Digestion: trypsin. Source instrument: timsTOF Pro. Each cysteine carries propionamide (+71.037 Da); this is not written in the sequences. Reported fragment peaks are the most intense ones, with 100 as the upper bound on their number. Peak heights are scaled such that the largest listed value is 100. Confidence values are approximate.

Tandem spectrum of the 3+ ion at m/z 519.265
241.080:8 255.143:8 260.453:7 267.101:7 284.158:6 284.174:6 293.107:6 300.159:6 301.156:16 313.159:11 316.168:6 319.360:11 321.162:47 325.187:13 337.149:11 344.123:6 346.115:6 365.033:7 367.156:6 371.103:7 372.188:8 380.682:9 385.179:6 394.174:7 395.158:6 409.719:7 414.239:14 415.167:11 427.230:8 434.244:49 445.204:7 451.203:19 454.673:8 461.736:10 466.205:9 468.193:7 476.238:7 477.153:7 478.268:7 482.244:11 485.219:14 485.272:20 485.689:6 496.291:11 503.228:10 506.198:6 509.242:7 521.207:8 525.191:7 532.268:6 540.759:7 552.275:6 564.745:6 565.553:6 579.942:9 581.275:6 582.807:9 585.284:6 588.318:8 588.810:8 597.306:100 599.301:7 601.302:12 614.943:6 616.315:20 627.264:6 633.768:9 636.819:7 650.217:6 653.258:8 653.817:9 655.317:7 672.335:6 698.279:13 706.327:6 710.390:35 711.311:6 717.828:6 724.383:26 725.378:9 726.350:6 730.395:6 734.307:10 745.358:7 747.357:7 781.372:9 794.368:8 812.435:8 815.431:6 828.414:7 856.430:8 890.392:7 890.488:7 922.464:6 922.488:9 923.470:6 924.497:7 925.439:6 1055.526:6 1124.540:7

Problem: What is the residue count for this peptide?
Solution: 13 amino acid residues.

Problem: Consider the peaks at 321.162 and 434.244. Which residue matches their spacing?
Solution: The gap is 113.082, which matches leucine or isoleucine (L/I), residue mass 113.084.

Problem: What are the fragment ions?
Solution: 321.162 y2 +CK, 434.244 y3 +L, 597.306 y4 +Y, 710.390 y5 +I, 414.239 b4, 485.272 b5 +A, 616.315 b6 +M, 745.358 b7 +E, 922.464 y7-H2O, 923.470 y7-NH3, 461.736 y7-H2O++, 1124.540 y9-H2O, 325.187 b3-H2O, 588.318 a6, 372.188 internal TQAA, 451.203 internal YLC

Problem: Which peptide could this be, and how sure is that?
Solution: ITQAAMETIYLCK
Estimated probability: 99%

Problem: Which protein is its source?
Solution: Protein RUFY3 (RUFY3, Q7L099), residues 18 to 30.